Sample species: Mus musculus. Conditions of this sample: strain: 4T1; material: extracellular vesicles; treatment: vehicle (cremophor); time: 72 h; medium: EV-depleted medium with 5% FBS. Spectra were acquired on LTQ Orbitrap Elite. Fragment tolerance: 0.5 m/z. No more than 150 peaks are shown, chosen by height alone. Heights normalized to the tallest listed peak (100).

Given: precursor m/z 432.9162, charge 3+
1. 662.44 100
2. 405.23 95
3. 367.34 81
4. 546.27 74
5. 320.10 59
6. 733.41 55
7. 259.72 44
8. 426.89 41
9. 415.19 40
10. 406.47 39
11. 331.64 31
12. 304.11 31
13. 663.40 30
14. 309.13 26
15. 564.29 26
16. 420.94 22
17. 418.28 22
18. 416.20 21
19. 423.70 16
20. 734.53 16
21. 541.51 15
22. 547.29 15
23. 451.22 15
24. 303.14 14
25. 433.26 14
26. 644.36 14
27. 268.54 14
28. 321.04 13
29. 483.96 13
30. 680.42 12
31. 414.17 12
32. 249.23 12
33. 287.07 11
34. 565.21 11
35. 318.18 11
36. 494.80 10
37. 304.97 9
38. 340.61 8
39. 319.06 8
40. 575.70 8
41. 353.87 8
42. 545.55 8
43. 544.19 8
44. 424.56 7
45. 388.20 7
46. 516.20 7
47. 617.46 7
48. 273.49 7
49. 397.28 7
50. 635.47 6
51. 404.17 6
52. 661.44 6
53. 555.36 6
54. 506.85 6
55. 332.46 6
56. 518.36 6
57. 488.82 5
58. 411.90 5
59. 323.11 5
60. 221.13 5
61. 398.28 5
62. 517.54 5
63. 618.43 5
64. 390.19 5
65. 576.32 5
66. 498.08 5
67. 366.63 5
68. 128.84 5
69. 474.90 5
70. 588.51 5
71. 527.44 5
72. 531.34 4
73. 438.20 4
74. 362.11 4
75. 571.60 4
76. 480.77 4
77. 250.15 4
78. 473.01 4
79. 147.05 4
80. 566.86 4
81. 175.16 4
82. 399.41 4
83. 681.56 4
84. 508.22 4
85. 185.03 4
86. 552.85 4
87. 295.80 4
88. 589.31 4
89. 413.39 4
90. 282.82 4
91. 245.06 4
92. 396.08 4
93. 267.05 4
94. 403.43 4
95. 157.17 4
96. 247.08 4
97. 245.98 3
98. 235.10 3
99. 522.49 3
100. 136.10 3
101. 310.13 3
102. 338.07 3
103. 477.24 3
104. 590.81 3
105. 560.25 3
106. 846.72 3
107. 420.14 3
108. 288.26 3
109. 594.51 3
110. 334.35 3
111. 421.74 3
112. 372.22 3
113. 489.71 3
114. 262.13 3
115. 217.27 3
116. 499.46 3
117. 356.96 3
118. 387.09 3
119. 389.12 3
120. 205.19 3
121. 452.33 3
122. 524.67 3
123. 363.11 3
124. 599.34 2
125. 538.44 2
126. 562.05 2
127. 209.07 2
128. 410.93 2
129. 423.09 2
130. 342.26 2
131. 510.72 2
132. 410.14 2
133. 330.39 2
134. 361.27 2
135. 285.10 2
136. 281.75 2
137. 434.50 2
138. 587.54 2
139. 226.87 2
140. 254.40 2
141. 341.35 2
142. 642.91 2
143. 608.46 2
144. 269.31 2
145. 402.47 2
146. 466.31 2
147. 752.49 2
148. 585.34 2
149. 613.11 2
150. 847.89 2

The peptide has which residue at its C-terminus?
Lysine, written K.

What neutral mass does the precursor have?
Taking the proton mass 1.00728 off the m/z and then multiplying by 3 gives 1295.727 Da.

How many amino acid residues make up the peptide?
Residues: 12.

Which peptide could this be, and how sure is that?
  [-18.0106]-EHALLAYTLGVK	secure

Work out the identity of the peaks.
Imm-Y = 136.10, y1 = 147.05, y3 = 303.14, b6^2+ = 309.13, b3 = 320.10, y6^2+ = 340.61, a4 = 405.23, b4-H2O = 415.19, y8-H2O^2+ = 423.70, p-H2O^3+ = 426.89, b5 = 546.27, b5 iso1 = 547.29, y6 = 680.42, y6 iso1 = 681.56